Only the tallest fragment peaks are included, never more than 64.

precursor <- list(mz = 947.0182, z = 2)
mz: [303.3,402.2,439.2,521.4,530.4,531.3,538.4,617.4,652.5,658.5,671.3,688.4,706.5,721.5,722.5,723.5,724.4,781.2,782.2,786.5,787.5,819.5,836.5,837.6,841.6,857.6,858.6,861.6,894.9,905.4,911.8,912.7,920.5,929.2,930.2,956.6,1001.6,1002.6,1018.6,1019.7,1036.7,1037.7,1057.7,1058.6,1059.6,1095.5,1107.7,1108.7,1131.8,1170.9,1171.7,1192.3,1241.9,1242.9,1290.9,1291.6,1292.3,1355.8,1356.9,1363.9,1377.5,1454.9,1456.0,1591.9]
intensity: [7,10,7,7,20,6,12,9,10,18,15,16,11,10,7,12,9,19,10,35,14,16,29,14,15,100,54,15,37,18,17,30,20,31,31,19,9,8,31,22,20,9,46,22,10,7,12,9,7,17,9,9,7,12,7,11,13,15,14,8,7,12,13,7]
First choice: NPQVVNAITVAQQQVQR (99%)
Mods: none
Formula: C80H137N27O26
Calculated mass: 1892.0228 Da
Precursor error: -0.5 ppm
Explained intensity: 62%
Backbone bonds with an ion: 13 of 16
Species: Saccharomyces cerevisiae
Observed mass: 1892.022 Da
Termini: one end was not made by the enzyme
Stretches of unproven order: N1-P2, Q3-V4, Q16-R17
Annotation: y2 303.3, y3 402.2, b4 439.2, b5-NH3 521.4, y4 530.4, y4+i 531.3, b5 538.4, b6 652.5, y5 658.5, b7-NH3 706.5, b7 723.5, y6 786.5, y6+i 787.5, b8-NH3 819.5, b8 836.5, b8+i 837.6, y15(2+) 841.6, y7 857.6, y7+i 858.6, b9-NH3 920.5, y8 956.6, b10-H2O 1018.6, b10 1036.7, b10+i 1037.7, y9 1057.7, y9+i 1058.6, b11 1107.7, b11+i 1108.7, y10 1170.9, y10+i 1171.7, y11 1241.9, y12 1355.8, y12+i 1356.9, b13 1363.9, y13 1454.9

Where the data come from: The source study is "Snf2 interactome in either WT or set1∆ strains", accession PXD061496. Species of origin: Saccharomyces cerevisiae. Recorded for this sample: material: Snf2-GFP affinity purification; extract: GFP nanobody pull-down, in-gel trypsin digest. Protease for the digest: trypsin. Acquisition instrument: Orbitrap Fusion. MS2 resolution: low (0.5 m/z tolerance).